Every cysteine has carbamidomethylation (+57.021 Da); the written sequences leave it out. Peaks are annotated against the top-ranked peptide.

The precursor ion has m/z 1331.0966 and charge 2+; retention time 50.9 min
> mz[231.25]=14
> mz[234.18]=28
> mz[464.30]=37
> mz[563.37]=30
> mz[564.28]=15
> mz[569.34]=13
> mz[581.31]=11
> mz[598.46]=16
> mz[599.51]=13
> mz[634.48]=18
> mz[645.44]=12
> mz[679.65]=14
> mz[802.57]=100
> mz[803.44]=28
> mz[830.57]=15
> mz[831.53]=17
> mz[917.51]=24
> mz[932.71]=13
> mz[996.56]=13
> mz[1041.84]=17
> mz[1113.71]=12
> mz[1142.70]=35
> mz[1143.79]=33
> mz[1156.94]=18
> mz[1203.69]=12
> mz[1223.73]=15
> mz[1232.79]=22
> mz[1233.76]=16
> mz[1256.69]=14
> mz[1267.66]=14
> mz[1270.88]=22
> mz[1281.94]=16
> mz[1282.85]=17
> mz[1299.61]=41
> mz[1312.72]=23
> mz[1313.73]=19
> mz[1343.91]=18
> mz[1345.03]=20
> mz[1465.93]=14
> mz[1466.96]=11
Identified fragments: 234.18 (y2 +SK) | 464.30 (y4 +TE) | 563.37 (y5 +V) | 634.48 (y6 +A) | 802.57 (y8 +PA) | 917.51 (y9 +D) | 1142.70 (y11 +PK) | 1256.69 (y12 +N) | 1343.91 (y13 +S) | 645.44 (b6-H2O) | 564.28 (y5 iso1) | 803.44 (y8 iso1)
First choice: GEVTEM[Oxidation]FSYEESNPKDPAAVTESK, 0.90
Elemental formula: C113H173N27O45S
Precursor mass error: -0.5 ppm
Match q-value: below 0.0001

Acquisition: enzyme=trypsin. Spectrometer: Orbitrap Eclipse. Fragment tolerance: 0.5 m/z.